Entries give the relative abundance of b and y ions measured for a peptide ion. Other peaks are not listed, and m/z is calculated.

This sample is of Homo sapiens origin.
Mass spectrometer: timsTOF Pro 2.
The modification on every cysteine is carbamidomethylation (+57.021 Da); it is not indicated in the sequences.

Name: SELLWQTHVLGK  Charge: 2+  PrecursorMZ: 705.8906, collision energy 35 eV
204.134 43 y2
217.082 43 b2
317.218 57 y3
330.166 42 b3
416.287 41 y4
443.250 92 b4
629.329 31 b5
654.393 61 y6
757.388 26 b6
782.452 100 y7
968.531 51 y8
995.495 25 b8
1081.615 35 y9
1094.563 55 b9
1207.647 5 b10

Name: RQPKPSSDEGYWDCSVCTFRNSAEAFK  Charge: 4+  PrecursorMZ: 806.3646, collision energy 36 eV
285.167 43 b2
294.181 78 y2
510.315 70 b4
513.254 83 b9(2+)
541.765 100 b10(2+)
565.298 57 y5
623.297 64 b11(2+)
716.336 66 b12(2+)
896.393 58 y15(2+)
989.433 43 y16(2+)
1069.542 32 y9
1099.475 32 y18(2+)
1245.586 37 b11

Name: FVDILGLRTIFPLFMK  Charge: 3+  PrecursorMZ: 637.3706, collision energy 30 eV
247.144 80 b2
278.153 60 y2
362.171 42 b3
425.222 50 y3
448.259 50 y7(2+)
475.255 40 b4
564.842 30 b10(2+)
576.834 72 y9(2+)
588.339 22 b5
635.359 56 y5
645.361 27 b6
661.886 54 y11(2+)
718.428 59 y12(2+)
774.970 53 y13(2+)
782.427 36 y6
832.484 100 y14(2+)
882.018 36 y15(2+)
882.500 57 b15(2+)
1128.678 11 b10
1152.660 29 y9
1322.765 28 y11

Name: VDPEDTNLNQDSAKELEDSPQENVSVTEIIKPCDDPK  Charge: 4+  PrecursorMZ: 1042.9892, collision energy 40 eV
312.155 100 b3
828.871 80 b15(2+)
884.400 30 b8
885.413 75 b16(2+)
1035.015 83 y18(2+)
1501.757 29 y13

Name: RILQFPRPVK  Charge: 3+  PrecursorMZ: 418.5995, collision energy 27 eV
343.234 33 y3
383.277 68 b3
456.282 53 b7(2+)
499.335 31 y4
504.809 48 b8(2+)
511.335 17 b4
554.343 100 b9(2+)
596.388 75 y5
658.404 33 b5
743.456 40 y6
755.456 23 b6
871.515 28 y7

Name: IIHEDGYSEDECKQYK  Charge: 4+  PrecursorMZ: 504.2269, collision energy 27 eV
333.166 100 b6(2+)
364.234 92 b3
485.719 68 y7(2+)
550.240 54 y8(2+)
566.330 44 y4
580.249 91 b10(2+)
593.756 82 y9(2+)
665.325 57 b6
703.798 74 y11(2+)
726.360 41 y5
761.312 60 y12(2+)
825.833 70 y13(2+)
855.403 45 y6
970.430 43 y7
1186.505 74 y9

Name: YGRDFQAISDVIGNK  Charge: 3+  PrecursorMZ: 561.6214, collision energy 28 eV
318.177 71 y3
377.193 23 b3
384.177 56 b6(2+)
419.696 44 b7(2+)
423.240 30 y8(2+)
431.261 59 y4
492.220 22 b4
519.754 39 b9(2+)
530.330 18 y5
577.267 33 b10(2+)
596.322 24 y11(2+)
639.289 27 b5
645.357 21 y6
732.389 100 y7
767.347 31 b6
838.384 44 b7
845.473 26 y8
916.510 17 y9
951.468 32 b8
1153.527 11 b10

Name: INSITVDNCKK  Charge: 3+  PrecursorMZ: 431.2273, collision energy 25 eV
275.144 30 y4(2+)
315.166 42 b3
428.250 22 b4
432.716 8 y7(2+)
435.238 29 y3
489.258 48 y8(2+)
532.774 30 y9(2+)
549.281 48 y4
573.285 26 b10(2+)
589.795 57 y10(2+)
664.308 60 y5
763.377 42 y6
864.424 100 y7
977.508 13 y8
1064.541 16 y9